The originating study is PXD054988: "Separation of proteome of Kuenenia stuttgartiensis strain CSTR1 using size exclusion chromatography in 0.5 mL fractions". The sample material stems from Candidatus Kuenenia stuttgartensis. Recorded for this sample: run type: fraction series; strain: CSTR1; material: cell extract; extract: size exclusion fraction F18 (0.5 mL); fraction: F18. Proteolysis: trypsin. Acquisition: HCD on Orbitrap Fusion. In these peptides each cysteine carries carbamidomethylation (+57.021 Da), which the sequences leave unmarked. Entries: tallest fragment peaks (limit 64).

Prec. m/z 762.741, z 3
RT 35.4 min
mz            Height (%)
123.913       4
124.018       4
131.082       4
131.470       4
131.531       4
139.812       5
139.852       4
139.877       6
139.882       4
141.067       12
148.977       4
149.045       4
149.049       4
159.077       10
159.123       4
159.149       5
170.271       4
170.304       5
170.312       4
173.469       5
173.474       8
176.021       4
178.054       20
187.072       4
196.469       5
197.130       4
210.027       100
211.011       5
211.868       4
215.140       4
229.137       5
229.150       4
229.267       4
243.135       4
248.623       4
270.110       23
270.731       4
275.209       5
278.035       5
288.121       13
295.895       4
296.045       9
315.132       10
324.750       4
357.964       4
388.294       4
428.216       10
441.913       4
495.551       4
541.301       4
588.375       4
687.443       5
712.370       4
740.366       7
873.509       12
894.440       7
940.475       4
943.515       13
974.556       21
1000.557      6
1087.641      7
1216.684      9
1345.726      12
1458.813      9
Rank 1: GTEIGEQILEEITGEVAEIKK
Confidence: 99%
Other candidates: nothing close
Molecular formula: C99H168N24O37 | Theoretical neutral mass: 2285.2002 Da | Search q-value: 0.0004 | Taxon: Kuenenia stuttgartiensis | Measured neutral mass: 2285.201 Da
Assignments:
a2: 131.082
b2-H2O: 141.067
b2: 159.077
b3-H2O: 270.110
y2: 275.209
b3: 288.121
internal GEQ: 315.132
y3: 388.294
internal IGEQ: 428.216
y5: 588.375
y6: 687.443
y8: 873.509
y17^2: 943.515
y9: 974.556
y10: 1087.641
y11: 1216.684
y12: 1345.726
y13: 1458.813